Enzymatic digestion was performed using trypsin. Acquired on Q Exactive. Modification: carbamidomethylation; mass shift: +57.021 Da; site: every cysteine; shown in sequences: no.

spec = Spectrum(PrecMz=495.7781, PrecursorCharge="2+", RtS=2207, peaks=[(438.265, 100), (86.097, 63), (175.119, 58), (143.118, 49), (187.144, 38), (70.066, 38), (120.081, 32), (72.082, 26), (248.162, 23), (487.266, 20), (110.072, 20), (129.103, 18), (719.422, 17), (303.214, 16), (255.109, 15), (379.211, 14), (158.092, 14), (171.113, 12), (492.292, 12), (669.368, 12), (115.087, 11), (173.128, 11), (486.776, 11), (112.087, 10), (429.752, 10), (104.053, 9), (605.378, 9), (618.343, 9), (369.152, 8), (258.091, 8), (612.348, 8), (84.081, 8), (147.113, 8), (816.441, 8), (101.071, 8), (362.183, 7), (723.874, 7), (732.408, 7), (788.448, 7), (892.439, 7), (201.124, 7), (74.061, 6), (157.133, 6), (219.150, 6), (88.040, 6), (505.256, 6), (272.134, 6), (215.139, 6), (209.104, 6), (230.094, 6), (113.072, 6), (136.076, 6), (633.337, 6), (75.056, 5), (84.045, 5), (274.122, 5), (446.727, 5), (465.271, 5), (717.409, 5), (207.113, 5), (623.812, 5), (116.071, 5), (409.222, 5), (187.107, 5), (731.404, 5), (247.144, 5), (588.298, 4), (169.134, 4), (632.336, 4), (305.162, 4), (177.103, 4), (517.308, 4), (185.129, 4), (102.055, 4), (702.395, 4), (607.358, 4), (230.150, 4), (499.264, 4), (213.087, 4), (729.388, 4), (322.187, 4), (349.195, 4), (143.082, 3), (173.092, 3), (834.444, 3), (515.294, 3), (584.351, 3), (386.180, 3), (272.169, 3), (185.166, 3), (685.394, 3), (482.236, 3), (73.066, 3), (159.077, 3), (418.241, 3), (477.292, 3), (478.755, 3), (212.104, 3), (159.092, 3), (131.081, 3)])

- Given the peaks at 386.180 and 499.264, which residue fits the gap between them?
  It works out to 113.084, which fits leucine or isoleucine (L/I) (residue mass 113.084).

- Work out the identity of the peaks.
  86.097: imm. L/I
88.040: a1
112.087: imm. R-NH3
120.081: imm. F
143.118: int. LG-CO
158.092: y1-NH3
171.113: int. LG
175.119: y1
255.109: b2-NH3
272.134: b2
305.162: y2-NH3
322.187: y2
362.183: y3-NH3
369.152: b3-NH3
379.211: y3
386.180: b3
429.752: y7-NH3++
438.265: y7++
482.236: b4-NH3
486.776: precursor-H2O++
487.266: precursor-NH3++
492.292: y4
499.264: b4
584.351: a5
605.378: y5
612.348: b5
669.368: b6
702.395: y6-NH3
719.422: y6
816.441: b7

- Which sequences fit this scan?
  DRNLLGFR
Probability correct: 0.99